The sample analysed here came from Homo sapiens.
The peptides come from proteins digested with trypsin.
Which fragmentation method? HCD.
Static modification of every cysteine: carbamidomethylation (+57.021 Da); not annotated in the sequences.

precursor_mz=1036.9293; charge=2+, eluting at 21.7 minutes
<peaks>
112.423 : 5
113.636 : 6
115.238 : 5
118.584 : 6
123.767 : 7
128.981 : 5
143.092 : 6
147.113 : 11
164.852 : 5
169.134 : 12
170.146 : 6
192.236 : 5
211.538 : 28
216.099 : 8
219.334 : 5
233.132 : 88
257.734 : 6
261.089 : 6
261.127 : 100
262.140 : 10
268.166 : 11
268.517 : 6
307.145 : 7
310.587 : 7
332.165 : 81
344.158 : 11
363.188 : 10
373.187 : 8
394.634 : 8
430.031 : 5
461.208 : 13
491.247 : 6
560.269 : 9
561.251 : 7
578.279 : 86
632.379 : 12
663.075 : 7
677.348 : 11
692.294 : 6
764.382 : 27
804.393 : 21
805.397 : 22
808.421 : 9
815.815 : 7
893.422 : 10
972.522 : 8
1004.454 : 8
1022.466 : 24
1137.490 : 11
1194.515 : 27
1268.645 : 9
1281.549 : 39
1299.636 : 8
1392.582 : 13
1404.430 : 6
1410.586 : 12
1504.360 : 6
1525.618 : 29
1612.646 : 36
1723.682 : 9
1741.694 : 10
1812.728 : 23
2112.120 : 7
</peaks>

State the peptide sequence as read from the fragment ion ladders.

The neutral mass calculated from the precursor m/z 1036.9293 and charge 2+ is 2071.844 Da.

Start at 19.018 (water plus a proton) and follow the y series from the C-terminus:
y1 147.113: +128.095 = K
y2 262.140: +115.027 = D
y3 363.188: +101.048 = T
y4 491.247: +128.059 = Q
y5 578.279: +87.032 = S
y6 677.348: +99.069 = V
y7 764.382: +87.034 = S
y8 893.422: +129.040 = E
y9 1022.466: +129.044 = E
y10 1137.490: +115.024 = D
y11 1194.515: +57.025 = G
y12 1281.549: +87.034 = S
y13 1410.586: +129.037 = E
y14 1525.618: +115.032 = D
y15 1612.646: +87.028 = S
y16 1741.694: +129.048 = E
y17 1812.728: +71.034 = A
Remainder from the last y ion to MH+: 260.12 = possibly L/I + M(+15.99), or P + Y (order not shown)

b ladder as read from the N-terminus, with a proton (1.007) as the base:
b2 261.127: +260.120 = possibly L/I + M(+15.99), or P + Y (order not shown)
b3 332.165: +71.038 = A
b4 461.208: +129.043 = E

Putting the steps together: (260.120 Da)AESDESGDEESVSQTDK. This is not a full sequence.

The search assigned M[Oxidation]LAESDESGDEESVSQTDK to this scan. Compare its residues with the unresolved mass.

M[Oxidation]L weighs 260.119, for the gap of 260.120.
Whole peptide: calculated 2071.838 Da, measured 2071.844.

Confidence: almost certain, 99%
Peak annotations: y1 (147.11), y2 (262.14), y3 (363.19), y4 (491.25), y5 (578.28), y6 (677.35), y7 (764.38), y8 (893.42), y9 (1022.47), y10 (1137.49), y11 (1194.52), y12 (1281.55), y13 (1410.59), y14 (1525.62), y15 (1612.65), y16 (1741.69), y17 (1812.73), b2 (261.13), b3 (332.17), b4 (461.21), y5-H2O (560.27), y5-NH3 (561.25), y9-H2O (1004.45), y13-H2O (1392.58), y16-H2O (1723.68), b3-CH4SO (268.17), a2 (233.13), int. SQ (216.10)